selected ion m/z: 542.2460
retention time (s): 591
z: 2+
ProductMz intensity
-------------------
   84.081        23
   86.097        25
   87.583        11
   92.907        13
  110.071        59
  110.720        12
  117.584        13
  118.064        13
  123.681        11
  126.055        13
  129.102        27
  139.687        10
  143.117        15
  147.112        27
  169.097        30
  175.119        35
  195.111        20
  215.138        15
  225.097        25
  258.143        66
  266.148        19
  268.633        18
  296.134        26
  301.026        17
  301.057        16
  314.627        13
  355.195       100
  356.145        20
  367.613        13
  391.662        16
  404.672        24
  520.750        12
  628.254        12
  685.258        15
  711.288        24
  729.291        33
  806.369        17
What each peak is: 258.143 is y3 +PAA, 355.195 is y4 +P, 225.097 is b2 +SH, 296.134 is b3 +A, 628.254 is b7, 314.627 is b7++, 729.291 is b8 +T, 711.288 is b8-H2O, 356.145 is b8-H2O++, 404.672 is b9-H2O++, 169.097 is int PA, 195.111 is int PP, 266.148 is int PPA, 110.071 is imm(H)
Proposed sequence: SHAAGGM[+15.9949]TPPAA, probability 75%
Observed mass: 1082.477 Da

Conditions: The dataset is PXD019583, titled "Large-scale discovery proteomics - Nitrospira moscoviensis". The specimen is from Nitrospira moscoviensis. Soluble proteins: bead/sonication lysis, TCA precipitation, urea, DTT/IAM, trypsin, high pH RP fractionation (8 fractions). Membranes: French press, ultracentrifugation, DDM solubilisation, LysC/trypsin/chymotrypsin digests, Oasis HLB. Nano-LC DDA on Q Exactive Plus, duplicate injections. Recorded for this sample: run type: fraction series; strain: M-1; genome: NZ_CP011801.1; material: cells; medium: NOB mineral salts medium with nitrite; setting: membrane bioreactor, steady state; extract: soluble protein fraction, high pH reversed-phase fractionated; fraction: high pH fraction 2. The sample was digested using trypsin.